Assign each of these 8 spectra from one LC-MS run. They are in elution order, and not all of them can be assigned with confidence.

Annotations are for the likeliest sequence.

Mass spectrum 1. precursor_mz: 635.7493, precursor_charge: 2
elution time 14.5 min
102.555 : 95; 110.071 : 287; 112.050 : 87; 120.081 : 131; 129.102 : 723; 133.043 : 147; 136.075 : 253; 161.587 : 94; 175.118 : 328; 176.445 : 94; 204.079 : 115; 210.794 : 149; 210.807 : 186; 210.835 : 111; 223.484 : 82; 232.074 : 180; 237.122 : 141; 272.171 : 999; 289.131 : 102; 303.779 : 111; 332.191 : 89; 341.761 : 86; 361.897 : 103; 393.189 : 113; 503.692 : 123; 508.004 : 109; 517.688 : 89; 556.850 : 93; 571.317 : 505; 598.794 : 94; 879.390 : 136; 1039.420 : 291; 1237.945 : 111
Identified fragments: 133.043 C(cam) immonium; 136.075 Y immonium; 175.118 y1; 204.079 a2; 232.074 b2; 272.171 y2; 879.390 y8; 1039.420 y9
Plausible peptides: {"AC[Carbamidomethyl]C[Carbamidomethyl]GSANYDPR": "more likely than not, 80%", "none of these": "less likely, 20%"}

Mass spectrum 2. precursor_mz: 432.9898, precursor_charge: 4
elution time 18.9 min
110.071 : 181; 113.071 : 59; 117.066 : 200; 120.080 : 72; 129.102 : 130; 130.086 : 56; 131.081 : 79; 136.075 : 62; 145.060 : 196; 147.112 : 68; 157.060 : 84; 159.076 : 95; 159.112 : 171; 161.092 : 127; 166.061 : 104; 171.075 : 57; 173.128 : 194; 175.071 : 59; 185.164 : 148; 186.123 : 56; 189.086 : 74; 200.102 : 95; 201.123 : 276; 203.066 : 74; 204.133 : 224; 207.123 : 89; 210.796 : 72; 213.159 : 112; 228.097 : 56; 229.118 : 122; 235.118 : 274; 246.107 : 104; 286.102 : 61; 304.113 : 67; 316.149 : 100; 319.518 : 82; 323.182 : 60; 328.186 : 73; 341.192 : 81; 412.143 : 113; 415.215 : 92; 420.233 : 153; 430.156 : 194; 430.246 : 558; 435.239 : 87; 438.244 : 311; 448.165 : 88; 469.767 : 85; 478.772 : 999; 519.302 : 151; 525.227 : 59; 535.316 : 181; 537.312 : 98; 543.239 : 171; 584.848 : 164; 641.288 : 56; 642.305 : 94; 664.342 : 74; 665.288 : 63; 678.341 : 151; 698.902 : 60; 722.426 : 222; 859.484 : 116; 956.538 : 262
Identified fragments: 110.071 H immonium; 117.066 a2; 129.102 y1-H2O; 130.086 y1-NH3; 131.081 internal GT-CO; 145.060 b2; 147.112 y1; 159.076 internal GT; 161.092 internal TS-CO; 171.075 internal TS-H2O; 175.071 internal SD-CO; 185.164 internal IV-CO; 186.123 y2-H2O; 189.086 internal TS; 201.123 internal DI-CO; 203.066 internal SD; 204.133 y2; 207.123 internal PH-CO; 213.159 internal IV; 228.097 b3-H2O; 229.118 internal DI; 235.118 internal PH; 246.107 b3; 286.102 internal TSD-H2O; 304.113 internal TSD; 316.149 internal SDI; 319.518 y8(3+); 323.182 y3-H2O; 328.186 internal DIV; 341.192 y3; 415.215 internal SDIV; 420.233 y4-H2O; 430.156 b5-H2O; 430.246 y7(2+); 438.244 y4; 448.165 b5; 478.772 y8(2+); 519.302 internal PHK[Carbamidomethyl]V; 535.316 y9(2+); 537.312 y5; 543.239 b6-H2O; 584.848 y10(2+); 642.305 b7-H2O; 698.902 y12(2+); 722.426 y6; 859.484 y7; 956.538 y8
Plausible peptides: {"SGTSDIVLPHK[Carbamidomethyl]VPHGK": "highly likely, 85%", "none of these": "less likely, 15%"}
Explained intensity: 82%
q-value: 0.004

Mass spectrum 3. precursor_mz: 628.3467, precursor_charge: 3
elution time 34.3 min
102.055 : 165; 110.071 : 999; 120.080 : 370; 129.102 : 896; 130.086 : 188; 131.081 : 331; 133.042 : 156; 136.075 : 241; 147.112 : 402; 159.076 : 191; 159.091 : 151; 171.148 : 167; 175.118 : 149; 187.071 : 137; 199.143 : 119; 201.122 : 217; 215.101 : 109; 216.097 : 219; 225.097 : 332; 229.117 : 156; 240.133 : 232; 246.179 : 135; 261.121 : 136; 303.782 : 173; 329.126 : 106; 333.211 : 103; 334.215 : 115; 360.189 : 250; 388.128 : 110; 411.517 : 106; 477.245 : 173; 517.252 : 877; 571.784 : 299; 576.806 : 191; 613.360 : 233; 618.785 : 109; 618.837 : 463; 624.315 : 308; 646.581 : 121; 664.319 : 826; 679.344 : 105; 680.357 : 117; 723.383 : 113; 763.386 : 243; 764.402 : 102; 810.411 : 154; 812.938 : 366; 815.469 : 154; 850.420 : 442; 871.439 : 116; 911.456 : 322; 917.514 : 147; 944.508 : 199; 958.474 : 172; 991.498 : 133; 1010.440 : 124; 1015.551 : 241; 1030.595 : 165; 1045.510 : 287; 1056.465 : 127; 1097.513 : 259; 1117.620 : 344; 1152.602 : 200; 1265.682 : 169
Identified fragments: 102.055 E immonium; 110.071 H immonium; 136.075 Y immonium; 175.118 y1; 240.133 b2-H2O; 360.189 internal PYV; 576.806 y10(2+); 764.402 y13(2+); 812.938 y14(2+); 815.469 y7; 944.508 y8; 1015.551 y9; 1152.602 y10; 1265.682 y11
Plausible peptides: {"KEPYVIHAEQNALLTR as its M+1 isotope": "highly likely, 90%"}
Explained intensity: 23%
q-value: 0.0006

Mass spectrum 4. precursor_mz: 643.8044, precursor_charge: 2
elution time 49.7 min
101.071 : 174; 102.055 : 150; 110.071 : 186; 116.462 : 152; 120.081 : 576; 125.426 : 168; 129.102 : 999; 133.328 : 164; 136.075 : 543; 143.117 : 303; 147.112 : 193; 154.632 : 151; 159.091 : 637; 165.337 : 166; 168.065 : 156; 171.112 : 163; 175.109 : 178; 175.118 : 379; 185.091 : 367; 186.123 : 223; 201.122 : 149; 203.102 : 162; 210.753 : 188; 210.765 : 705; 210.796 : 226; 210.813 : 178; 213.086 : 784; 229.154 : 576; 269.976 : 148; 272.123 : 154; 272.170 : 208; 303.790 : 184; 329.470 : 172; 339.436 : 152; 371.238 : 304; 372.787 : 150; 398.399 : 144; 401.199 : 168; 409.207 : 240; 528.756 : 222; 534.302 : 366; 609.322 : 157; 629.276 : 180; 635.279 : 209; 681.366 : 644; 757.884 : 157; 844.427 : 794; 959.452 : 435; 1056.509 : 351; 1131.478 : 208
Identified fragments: 102.055 a1; 120.081 F immonium; 136.075 Y immonium; 175.118 y1; 203.102 a2; 213.086 b2-H2O; 272.170 y2; 371.238 y3; 528.756 y8(2+); 534.302 y4; 635.279 p-NH3(2+); 681.366 y5; 844.427 y6; 959.452 y7; 1056.509 y8
Plausible peptides: {"ETPDYFYVPR": "almost certain, 99%"}
Explained intensity: 42%
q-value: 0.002
Specificity: one end was not made by the enzyme

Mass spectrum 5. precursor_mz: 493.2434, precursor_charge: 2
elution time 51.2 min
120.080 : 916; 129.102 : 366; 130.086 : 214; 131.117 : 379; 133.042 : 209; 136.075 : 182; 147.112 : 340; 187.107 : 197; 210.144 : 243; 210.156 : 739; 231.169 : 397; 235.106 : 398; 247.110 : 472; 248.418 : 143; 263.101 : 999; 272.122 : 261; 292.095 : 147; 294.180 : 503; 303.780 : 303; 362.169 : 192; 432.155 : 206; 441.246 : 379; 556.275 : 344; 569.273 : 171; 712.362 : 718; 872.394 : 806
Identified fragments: 120.080 F immonium; 129.102 y1-H2O; 130.086 y1-NH3; 133.042 C(cam) immonium; 147.112 y1; 235.106 internal DF-CO; 263.101 internal DF; 272.122 internal GVD; 294.180 y2; 362.169 internal VDF; 432.155 internal C[Carbamidomethyl]GVD; 441.246 y3; 556.275 y4; 712.362 y6; 872.394 y7
Plausible peptides: {"IC[Carbamidomethyl]GVDFFK": "almost certain, 99%"}
Explained intensity: 67%
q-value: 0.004
Specificity: one end was not made by the enzyme

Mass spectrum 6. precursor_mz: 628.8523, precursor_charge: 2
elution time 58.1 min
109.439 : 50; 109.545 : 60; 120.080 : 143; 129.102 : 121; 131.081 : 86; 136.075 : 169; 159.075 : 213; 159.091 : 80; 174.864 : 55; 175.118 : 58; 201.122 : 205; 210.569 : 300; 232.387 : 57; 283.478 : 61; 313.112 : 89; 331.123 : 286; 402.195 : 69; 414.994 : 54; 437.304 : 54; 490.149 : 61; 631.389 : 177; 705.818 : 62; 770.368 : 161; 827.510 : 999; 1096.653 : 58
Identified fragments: 120.080 F immonium; 131.081 a2; 159.075 b2; 175.118 y1; 313.112 b4-H2O; 331.123 b4; 631.389 y5; 827.510 y7
Plausible peptides: {"SAGDVPVPIVFR": "highly likely, 90%"}
Explained intensity: 55%
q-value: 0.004
Specificity: one end was not made by the enzyme

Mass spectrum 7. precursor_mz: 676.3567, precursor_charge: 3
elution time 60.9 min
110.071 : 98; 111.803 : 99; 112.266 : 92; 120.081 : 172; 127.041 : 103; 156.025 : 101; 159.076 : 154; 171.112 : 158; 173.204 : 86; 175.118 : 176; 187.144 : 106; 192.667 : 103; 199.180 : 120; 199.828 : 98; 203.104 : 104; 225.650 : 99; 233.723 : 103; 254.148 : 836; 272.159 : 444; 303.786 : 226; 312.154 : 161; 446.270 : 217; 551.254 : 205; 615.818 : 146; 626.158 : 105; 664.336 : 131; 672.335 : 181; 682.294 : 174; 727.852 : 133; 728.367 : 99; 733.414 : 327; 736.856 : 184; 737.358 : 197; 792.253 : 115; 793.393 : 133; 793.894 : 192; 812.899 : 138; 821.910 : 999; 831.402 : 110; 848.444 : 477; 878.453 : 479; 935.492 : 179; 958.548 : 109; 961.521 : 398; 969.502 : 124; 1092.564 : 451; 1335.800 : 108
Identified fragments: 110.071 H immonium; 159.076 b2; 171.112 internal IG; 175.118 y1; 254.148 b3-H2O; 272.159 b3; 446.270 y4; 672.335 y13(2+); 727.852 y14-H2O(2+); 733.414 y7; 736.856 y14(2+); 737.358 y14(2+)+i; 793.393 y15(2+); 793.894 y15(2+)+i; 812.899 y16-H2O(2+); 821.910 y16(2+); 848.444 y8; 878.453 y17(2+); 935.492 b10; 961.521 y9; 969.502 y19-H2O(2+); 1092.564 y10
Plausible peptides: {"ASLIGLEGGHMIDSSLGTLR": "almost certain, 99%"}
Explained intensity: 68%
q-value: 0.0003
Specificity: one end was not made by the enzyme

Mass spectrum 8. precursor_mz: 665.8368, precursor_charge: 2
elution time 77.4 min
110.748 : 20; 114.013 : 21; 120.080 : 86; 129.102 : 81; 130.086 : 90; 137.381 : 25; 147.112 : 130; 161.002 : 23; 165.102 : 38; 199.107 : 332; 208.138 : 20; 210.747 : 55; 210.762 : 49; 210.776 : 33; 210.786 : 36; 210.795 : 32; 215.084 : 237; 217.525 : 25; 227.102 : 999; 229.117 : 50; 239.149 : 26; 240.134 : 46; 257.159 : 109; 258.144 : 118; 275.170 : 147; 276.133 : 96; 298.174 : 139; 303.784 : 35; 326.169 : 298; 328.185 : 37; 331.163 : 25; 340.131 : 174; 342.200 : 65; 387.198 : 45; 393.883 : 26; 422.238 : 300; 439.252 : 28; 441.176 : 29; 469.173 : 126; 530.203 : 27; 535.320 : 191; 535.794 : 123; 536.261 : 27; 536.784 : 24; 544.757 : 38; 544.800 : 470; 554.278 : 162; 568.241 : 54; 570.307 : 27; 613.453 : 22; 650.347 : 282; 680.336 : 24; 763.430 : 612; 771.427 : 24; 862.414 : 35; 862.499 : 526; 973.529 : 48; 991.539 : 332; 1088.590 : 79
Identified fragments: 120.080 F immonium; 129.102 y1-H2O; 130.086 y1-NH3; 147.112 y1; 199.107 internal PE-CO; 215.084 a2; 227.102 internal PE; 229.117 internal EV; 257.159 y2-H2O; 258.144 y2-NH3; 275.170 y2; 276.133 internal FQ; 326.169 internal VPE; 328.185 internal VLD; 340.131 b3; 342.200 internal EVL; 422.238 y3; 439.252 internal PEVL; 441.176 a4; 469.173 b4; 535.320 y4; 535.794 y9-H2O(2+); 544.800 y9(2+); 554.278 internal PEVLD; 568.241 b5; 650.347 y5; 763.430 y6; 862.499 y7; 973.529 y8-H2O; 991.539 y8; 1088.590 y9
Plausible peptides: {"C[Pyro-carbamidomethyl]VPEVLDIFQK": "more likely than not, 75%", "none of these": "less likely, 25%"}

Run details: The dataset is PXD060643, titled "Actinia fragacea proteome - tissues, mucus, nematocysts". Derived from Actinia fragacea. Recorded for this sample: extract: SDT buffer protein extract, trypsin digest. Proteins were cut into peptides with trypsin. Fragmentation was carried out by HCD, with Q Exactive HF as the instrument.